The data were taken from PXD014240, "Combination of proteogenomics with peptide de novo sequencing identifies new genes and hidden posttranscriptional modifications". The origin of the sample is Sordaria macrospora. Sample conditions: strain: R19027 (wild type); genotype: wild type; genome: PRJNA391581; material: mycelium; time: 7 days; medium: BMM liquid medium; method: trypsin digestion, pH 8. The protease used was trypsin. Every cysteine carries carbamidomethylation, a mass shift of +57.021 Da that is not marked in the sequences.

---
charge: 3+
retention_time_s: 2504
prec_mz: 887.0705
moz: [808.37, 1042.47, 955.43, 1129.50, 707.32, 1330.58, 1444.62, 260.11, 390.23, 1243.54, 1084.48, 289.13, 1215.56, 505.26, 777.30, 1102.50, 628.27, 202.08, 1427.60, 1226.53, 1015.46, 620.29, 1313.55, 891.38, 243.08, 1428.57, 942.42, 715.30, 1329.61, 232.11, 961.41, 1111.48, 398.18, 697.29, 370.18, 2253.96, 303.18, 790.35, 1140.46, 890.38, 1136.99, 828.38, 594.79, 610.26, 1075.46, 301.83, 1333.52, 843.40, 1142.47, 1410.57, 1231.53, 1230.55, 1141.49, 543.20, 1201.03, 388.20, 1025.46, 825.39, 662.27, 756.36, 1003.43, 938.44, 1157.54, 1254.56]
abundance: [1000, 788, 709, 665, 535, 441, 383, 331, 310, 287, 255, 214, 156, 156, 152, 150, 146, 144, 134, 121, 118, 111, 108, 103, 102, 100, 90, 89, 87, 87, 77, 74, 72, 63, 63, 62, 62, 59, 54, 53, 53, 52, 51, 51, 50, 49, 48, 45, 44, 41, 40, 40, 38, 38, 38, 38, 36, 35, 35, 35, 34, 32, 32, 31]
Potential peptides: {"VCKPGGWTESINSNSSFTSDDGSVK": "99%"}
Mods: only the fixed ones
Molecular formula: C111H171N31O43S
Calculated mass: 2658.1868 Da
Intensity explained: 77%
Backbone bonds with an ion: 15 of 24
Protein: Methyltransferase (SMACR_08396, A0A8S8ZE39)
Protein positions: 294-318
Taxon: Sordaria macrospora
Measured neutral mass: 2658.190 Da
Peak assignments: 202.08 internal NS; 232.11 a2; 260.11 b2; 289.13 internal CK; 370.18 b3-H2O; 388.20 b3; 390.23 y4; 398.18 internal PGGW; 505.26 y5; 620.29 y6; 628.27 internal PGGWTE; 707.32 y7; 790.35 y8-H2O; 808.37 y8; 955.43 y9; 1015.46 b9; 1042.47 y10; 1084.48 b10-H2O; 1102.50 b10; 1111.48 y11-H2O; 1129.50 y11; 1226.53 y12-NH3; 1243.54 y12; 1313.55 y13-NH3; 1330.58 y13; 1427.60 y14-NH3; 1444.62 y14